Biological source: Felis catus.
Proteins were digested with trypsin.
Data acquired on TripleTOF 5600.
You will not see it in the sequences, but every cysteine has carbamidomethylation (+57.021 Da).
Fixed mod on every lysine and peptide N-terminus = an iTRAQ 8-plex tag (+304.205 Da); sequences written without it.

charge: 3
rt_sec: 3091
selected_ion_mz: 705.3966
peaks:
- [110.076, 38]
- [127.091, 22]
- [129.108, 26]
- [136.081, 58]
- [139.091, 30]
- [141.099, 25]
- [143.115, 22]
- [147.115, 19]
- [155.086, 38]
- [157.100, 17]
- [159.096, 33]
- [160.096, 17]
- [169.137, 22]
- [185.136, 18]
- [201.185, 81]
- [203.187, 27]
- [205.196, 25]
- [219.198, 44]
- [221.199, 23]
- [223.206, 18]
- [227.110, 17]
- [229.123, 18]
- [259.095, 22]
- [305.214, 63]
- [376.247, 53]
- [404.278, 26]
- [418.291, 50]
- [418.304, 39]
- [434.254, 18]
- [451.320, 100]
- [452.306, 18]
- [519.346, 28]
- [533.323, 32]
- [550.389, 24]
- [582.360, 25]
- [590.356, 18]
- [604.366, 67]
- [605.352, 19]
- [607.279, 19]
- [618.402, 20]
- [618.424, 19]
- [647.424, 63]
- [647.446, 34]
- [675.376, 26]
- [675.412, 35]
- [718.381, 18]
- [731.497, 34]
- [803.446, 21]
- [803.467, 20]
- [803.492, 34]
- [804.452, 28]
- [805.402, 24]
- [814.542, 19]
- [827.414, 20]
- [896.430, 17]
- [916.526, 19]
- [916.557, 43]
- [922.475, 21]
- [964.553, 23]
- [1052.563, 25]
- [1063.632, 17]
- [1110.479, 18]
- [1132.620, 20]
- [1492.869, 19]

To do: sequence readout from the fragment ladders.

Since the precursor at m/z 705.3966 has charge 3+, its neutral mass is 2113.168 Da.

y ladder, read from the C-terminal end, beginning with water plus a proton (19.018):
y1 451.320: +432.302 = K(+304.21)
y2 582.360: +131.040 = M
y? 964.553: +382.193 = a gap that this step does not resolve
Between the last y ion and the whole peptide (MH+): 1149.62 = a gap that this step does not resolve

b series, read from the N-terminus, beginning at a proton (1.007):
b1 418.291: +417.284 = L/I with the terminal +304.21
b2 604.366: +186.075 = W
b3 675.412: +71.046 = A
b4 803.467: +128.055 = Q
b5 916.557: +113.090 = L/I
b6 1063.632: +147.075 = F

Across the two ladders, b 1063.632 to the complement of y 964.553: 87.00 = S

Reading, N- to C-terminus: LWAQLFS(382.193 Da)MK (unresolved stretches are given as masses). Each L may be isoleucine.

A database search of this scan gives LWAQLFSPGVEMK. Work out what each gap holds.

- PGVE: calculated 382.185, observed 382.193
Total: 2113.186 Da calculated, 2113.168 Da from the precursor.

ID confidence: confident
Marked peaks:
y1 451.320
b2 604.366
tag ion 305.214
a3 647.424
b1 418.291
b5 916.557
b3 675.412
y2 582.360
y6 964.553
b4 803.467
y5²⁺ 434.254
b6 1063.632